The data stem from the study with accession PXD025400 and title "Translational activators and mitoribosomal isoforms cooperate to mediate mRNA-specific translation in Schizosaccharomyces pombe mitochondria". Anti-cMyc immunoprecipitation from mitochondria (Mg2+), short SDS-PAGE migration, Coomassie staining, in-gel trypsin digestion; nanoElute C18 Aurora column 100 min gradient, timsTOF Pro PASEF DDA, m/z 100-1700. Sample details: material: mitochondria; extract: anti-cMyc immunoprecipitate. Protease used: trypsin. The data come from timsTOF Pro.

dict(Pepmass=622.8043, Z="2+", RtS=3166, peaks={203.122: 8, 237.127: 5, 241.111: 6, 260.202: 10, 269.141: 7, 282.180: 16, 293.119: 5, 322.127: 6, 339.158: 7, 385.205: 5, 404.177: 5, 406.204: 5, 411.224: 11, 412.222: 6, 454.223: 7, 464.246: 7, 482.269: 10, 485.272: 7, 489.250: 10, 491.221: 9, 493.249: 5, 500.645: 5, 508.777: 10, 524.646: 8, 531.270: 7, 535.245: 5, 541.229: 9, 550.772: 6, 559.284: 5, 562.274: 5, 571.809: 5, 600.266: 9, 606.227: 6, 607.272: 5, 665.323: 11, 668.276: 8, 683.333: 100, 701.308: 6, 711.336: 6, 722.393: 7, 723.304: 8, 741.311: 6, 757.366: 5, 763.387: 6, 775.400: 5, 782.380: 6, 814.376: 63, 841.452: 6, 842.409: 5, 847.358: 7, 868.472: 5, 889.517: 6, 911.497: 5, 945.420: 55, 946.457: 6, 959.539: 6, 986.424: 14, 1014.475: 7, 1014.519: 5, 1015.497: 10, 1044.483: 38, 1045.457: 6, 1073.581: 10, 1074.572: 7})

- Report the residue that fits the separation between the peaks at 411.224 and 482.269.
  The spacing comes out at 71.045. That corresponds to alanine (A), residue mass 71.037.

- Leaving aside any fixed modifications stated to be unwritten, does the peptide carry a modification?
  None to report.

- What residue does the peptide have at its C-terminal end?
  It is lysine (K).

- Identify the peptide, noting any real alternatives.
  {"VTVMMGGSAYTK": 0.99}

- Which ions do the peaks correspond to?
  282.180 [b3-18] | 411.224 [y3] | 464.246 [y4-18] | 482.269 [y4] | 562.274 [b5] | 665.323 [y7-18] | 683.333 [y7] | 814.376 [y8] | 945.420 [y9] | 1044.483 [y10]

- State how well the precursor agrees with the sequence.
  The calculated m/z is 622.8043, so the error is 0.0 ppm.

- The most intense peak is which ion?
  m/z 683.333 is identified as y7, representing the last 7 residues (GGSAYTK), charge 1+.

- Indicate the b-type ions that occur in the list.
  b5.

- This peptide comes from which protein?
  Protoporphyrinogen oxidase (hem14, Q10062), residues 377 to 388.